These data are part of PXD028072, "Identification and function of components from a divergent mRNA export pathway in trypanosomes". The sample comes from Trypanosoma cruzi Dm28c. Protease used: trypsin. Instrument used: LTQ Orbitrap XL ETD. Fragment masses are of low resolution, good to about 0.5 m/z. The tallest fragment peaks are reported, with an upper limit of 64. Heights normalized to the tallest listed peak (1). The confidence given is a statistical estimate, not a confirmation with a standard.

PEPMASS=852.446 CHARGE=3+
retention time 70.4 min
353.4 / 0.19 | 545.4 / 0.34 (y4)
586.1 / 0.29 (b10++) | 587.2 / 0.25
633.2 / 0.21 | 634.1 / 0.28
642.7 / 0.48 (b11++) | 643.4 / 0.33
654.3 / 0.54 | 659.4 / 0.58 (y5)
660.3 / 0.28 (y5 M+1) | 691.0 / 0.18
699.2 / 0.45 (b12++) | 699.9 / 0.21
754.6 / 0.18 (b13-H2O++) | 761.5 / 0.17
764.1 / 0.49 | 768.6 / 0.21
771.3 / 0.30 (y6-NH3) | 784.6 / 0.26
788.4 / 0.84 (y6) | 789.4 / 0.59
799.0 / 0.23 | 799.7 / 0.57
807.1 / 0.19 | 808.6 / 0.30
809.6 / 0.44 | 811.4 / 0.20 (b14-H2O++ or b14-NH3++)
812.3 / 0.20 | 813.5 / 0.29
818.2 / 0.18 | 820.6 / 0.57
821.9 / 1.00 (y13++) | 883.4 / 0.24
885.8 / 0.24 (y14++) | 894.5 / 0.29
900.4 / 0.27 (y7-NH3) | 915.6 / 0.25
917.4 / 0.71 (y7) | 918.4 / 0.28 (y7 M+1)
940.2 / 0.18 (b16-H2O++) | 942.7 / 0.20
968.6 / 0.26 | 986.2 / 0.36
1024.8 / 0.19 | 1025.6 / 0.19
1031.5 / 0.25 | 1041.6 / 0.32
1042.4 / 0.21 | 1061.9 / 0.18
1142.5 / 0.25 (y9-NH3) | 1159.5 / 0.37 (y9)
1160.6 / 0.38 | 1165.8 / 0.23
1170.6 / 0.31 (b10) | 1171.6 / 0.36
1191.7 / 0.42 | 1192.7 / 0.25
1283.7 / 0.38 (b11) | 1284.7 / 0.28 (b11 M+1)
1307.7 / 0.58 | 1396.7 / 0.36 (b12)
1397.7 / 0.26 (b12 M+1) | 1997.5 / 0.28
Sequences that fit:
  LLTEESLQQQLIELEENEQLR (0.99)
Modified residues: none
Intensity explained: 42%
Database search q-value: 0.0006
Taxon: Trypanosoma cruzi
Residues whose order the peaks leave open: L1-L7, E13-L14, E18-R21